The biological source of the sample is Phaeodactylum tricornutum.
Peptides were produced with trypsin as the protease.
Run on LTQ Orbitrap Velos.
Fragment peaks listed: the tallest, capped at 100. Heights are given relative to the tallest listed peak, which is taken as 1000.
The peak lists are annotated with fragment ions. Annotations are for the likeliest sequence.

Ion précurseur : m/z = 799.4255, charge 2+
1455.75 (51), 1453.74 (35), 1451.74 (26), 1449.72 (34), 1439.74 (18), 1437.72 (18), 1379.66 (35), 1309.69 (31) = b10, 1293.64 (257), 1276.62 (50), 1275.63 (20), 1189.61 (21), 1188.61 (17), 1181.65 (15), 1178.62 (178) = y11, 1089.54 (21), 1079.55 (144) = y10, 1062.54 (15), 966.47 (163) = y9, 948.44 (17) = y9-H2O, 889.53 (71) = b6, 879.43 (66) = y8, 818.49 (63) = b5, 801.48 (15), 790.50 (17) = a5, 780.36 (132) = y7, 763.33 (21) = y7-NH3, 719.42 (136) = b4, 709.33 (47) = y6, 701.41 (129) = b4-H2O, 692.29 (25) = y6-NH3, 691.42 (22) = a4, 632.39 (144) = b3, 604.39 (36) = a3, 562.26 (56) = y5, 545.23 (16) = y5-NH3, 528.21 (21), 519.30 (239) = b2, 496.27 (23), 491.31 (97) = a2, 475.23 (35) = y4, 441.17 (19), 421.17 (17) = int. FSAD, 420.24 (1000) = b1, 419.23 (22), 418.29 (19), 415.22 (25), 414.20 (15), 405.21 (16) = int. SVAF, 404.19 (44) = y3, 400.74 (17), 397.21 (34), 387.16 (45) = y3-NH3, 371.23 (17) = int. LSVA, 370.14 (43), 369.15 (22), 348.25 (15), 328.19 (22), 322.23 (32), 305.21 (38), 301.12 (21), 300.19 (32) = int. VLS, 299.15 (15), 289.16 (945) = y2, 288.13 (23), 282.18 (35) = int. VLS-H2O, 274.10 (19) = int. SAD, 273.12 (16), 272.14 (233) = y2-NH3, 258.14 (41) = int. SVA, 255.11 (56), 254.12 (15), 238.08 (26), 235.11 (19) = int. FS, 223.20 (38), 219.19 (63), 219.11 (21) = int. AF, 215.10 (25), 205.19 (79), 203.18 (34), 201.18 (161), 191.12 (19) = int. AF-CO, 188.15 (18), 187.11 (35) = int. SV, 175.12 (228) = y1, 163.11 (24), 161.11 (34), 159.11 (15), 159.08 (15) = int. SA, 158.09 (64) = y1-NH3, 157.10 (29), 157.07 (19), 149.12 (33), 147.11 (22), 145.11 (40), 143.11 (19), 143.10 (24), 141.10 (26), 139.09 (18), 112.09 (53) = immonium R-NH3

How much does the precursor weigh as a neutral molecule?
1596.836 Da, where the mass equals 2 times (m/z − 1.00728).

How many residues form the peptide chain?
Length: 12 residues.

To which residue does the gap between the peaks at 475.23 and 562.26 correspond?
Measured gap 87.03 versus residue mass 87.03: a match to serine (S).

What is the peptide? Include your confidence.
[iTRAQ8plex]-DVLSVAFSADNR
Confidence: 99%

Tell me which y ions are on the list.
y1, y2, y3, y4, y5, y6, y7, y8, y9, y10 and y11.

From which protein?
Guanine nucleotide-binding protein subunit beta-like protein (PTTT1_LOCUS40887, A0A8J9XAI7), residues 112 to 123.

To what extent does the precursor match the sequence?
Against the calculated m/z of 799.4280, the error is -3.1 ppm.

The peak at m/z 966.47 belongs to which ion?
m/z 966.47 = y9; the last 9 residues (SVAFSADNR), charge 1+.